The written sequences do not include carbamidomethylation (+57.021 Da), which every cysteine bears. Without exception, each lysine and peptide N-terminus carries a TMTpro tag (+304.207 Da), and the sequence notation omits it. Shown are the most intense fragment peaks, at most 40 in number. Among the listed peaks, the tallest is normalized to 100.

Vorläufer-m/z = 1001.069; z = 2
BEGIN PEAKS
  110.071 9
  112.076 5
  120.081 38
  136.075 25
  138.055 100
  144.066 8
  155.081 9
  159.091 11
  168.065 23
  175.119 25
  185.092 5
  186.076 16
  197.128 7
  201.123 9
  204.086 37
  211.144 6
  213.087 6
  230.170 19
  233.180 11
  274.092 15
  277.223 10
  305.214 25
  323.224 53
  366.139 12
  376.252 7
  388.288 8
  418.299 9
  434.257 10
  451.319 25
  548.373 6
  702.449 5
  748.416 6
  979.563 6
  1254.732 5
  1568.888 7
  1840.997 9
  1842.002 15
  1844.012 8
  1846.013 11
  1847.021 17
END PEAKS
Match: ENSLYLTAFTVIGIR
Confidence: about even
Annotation:
175.119 y1
434.257 b1
748.416 b4
120.081 immonium F
136.075 immonium Y
305.214 whole tag

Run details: The sample was prepared from Homo sapiens. Enzyme: trypsin. Acquired on Orbitrap Exploris 480 with HCD.